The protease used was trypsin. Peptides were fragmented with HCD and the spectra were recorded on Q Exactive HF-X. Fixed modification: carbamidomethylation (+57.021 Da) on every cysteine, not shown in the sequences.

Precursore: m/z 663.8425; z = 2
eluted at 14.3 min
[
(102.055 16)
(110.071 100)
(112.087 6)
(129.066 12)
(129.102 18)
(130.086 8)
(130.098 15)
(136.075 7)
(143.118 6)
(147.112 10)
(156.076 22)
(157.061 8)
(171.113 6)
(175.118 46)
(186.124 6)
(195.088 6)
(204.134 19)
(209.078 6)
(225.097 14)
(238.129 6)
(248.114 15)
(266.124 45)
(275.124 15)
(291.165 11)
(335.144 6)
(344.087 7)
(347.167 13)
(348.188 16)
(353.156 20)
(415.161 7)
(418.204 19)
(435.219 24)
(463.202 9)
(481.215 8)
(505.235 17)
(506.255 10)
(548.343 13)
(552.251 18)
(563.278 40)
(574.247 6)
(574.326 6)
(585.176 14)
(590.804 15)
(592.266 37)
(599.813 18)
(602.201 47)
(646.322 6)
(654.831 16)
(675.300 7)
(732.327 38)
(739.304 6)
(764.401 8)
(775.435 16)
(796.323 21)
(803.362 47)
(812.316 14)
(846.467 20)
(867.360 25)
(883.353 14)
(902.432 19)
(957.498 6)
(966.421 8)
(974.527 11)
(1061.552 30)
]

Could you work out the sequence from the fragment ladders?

Converting the precursor at m/z 663.8425 (2+) to neutral mass gives 1325.670 Da.

The y series goes from the C-terminus, and its starting value is water plus a proton (19.018):
y1 147.112: +128.094 = K
y2 204.134: +57.022 = G
y3 291.165: +87.031 = S
y4 348.188: +57.023 = G
y5 435.219: +87.031 = S
y6 506.255: +71.036 = A
y7 563.278: +57.023 = G
y9 775.435: +212.157 = possibly L/I + V
y10 846.467: +71.032 = A
y11 974.527: +128.060 = Q
y12 1061.552: +87.025 = S
Intact peptide (MH+) less the final y ion: 265.13 = possibly H + Q

Starting from a proton (1.007), the b series reads from the N-terminus:
b? 129.066: +128.059 = possibly Q, or A + G
b? 266.124: +137.058 = H
b? 353.156: +87.032 = S
b? 481.215: +128.059 = Q
b? 552.251: +71.036 = A
b? 764.401: +212.150 = possibly L/I + V

Putting the steps together: (128.059 Da)HSQA(212.150 Da)GASGSGK. This is not a full sequence.

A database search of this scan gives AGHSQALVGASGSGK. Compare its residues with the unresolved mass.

The gap of 128.059 is AG, calculated 128.059.
The gap of 212.150 is LV, calculated 212.152.
Peptide mass: 1325.669 Da (calculated).

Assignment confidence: secure
Assigned peaks: 147.112 y1 | 204.134 y2 | 291.165 y3 | 348.188 y4 | 435.219 y5 | 506.255 y6 | 563.278 y7 | 775.435 y9 | 846.467 y10 | 974.527 y11 | 1061.552 y12 | 599.813 y13++ | 129.066 b2 | 266.124 b3 | 353.156 b4 | 481.215 b5 | 552.251 b6 | 764.401 b8 | 129.102 y1-H2O | 130.086 y1-NH3 | 186.124 y2-H2O | 957.498 y11-NH3 | 590.804 y13-H2O++ | 248.114 b3-H2O | 335.144 b4-H2O | 463.202 b5-H2O | 238.129 a3 | 654.831 precursor-H2O++ | 195.088 internal GH | 225.097 internal HS | 110.071 immonium H